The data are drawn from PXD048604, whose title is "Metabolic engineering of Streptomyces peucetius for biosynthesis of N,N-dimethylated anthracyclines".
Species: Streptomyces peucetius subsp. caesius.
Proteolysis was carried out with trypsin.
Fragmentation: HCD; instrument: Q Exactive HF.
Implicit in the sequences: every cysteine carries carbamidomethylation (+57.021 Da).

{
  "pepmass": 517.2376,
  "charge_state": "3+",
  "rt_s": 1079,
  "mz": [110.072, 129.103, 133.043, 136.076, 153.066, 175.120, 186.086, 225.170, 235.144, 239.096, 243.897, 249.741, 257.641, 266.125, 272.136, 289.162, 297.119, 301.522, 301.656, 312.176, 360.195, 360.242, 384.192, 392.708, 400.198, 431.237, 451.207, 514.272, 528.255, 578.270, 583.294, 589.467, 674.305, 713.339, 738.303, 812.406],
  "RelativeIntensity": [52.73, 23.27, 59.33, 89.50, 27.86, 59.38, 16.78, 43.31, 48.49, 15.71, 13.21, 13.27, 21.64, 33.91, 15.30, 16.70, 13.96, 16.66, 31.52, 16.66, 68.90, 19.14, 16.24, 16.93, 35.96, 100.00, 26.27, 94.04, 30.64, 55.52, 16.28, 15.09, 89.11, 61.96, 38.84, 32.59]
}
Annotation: immonium H = 110.072, immonium C(cam) = 133.043, immonium Y = 136.076, y1 = 175.120, internal-QG = 186.086, a2 = 235.144, internal-HQ = 266.125, y2-NH3 = 272.136, y2 = 289.162, y3 = 360.195, b3 = 400.198, y4 = 431.237, internal-HQGQ = 451.207, y5-CH4SO = 514.272, b4 = 528.255, y5 = 578.270, y6-CH4SO = 674.305, b6 = 713.339, y6 = 738.303, b7 = 812.406
Candidates, best first:
1) YVHQGQVCM[Oxidation]AANR, probability 99%
Modified residues: oxidation on M9; Theoretical neutral mass: 1548.6926 Da; Bond coverage: 9 of 12; Protein match: Aldehyde dehydrogenase family protein (OGH68_20345, A0ABY6I9A5); Position in protein: 280-292; Taxon: Streptomyces peucetius